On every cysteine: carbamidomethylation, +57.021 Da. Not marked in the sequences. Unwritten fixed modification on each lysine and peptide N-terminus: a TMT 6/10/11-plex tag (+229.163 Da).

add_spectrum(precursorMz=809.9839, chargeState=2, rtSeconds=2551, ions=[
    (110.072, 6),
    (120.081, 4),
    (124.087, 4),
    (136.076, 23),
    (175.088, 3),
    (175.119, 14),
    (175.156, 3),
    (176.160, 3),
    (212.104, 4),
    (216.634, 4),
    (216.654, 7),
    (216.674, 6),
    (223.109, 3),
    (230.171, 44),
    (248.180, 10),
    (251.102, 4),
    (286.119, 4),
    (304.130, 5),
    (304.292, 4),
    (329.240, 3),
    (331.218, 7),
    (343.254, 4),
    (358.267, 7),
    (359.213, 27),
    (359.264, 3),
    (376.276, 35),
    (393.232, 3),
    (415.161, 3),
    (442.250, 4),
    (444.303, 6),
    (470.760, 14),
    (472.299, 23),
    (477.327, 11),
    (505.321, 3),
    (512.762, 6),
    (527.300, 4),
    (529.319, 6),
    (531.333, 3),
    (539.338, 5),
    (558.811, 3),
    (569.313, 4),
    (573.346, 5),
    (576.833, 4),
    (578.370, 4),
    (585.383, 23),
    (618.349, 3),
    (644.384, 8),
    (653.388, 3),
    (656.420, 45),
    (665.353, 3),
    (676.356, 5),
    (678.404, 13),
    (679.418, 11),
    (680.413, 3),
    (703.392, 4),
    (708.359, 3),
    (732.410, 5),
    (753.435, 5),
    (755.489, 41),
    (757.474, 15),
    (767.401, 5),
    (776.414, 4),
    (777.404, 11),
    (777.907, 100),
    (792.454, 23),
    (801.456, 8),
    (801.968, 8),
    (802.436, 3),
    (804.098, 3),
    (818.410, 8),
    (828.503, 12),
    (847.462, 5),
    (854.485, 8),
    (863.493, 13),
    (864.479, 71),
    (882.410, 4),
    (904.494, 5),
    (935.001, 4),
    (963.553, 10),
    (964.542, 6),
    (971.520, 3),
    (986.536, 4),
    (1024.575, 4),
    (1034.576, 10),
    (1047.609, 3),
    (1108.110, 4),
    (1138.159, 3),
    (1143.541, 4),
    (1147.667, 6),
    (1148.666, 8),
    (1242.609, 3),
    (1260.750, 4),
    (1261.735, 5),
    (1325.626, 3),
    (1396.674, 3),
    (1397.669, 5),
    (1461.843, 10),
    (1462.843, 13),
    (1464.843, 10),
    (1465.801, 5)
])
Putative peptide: ELLAVPNNYK
Reliability: confident, 99%
Modifications: only the fixed ones
Chemical formula: C69[13C]8H125N15[15N]2O20
Theoretical neutral mass: 1617.9496 Da
Precursor error: +2.3 ppm
Share of listed intensity explained: 43%
Cleavages seen: 8 of 9
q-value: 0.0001
Precursor neutral mass: 1617.953 Da
Stretches of unproven order: P6-N7
Explained peaks: 376.276 (y_1 +K) | 539.338 (y_2 +Y) | 653.388 (y_3 +N) | 864.479 (y_5 +PN) | 963.553 (y_6 +V) | 1034.576 (y_7 +A) | 1147.667 (y_8 +L) | 1260.750 (y_9 +L) | 359.213 (b_1 +E) | 472.299 (b_2 +L) | 585.383 (b_3 +L) | 656.420 (b_4 +A) | 755.489 (b_5 +V) | 358.267 (y_1-H2O) | 847.462 (y_5-NH3) | 331.218 (a_1) | 444.303 (a_2) | 801.456 (precursor-NH3++) | 136.076 (Y immonium) | 230.171 (whole tag) | 1148.666 (y_8 iso1)
Probably mixed in: ITSFPESESYSYETTTK, charge 3, m/z 810.08; its peaks: 477.327 (y_2) | 531.333 (b_3) | 578.370 (y_3) | 678.404 (b_4) | 679.418 (y_4) | 904.494 (b_6) | 971.520 (y_6)

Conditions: Source organism: Rattus norvegicus. Experimental condition: material: adenohypophysis; multiplexed conditions: negative control and GnRH (gonadorelin) treated. Digested with trypsin. For these measurements the instrument was Q Exactive HF and fragmentation was done by HCD.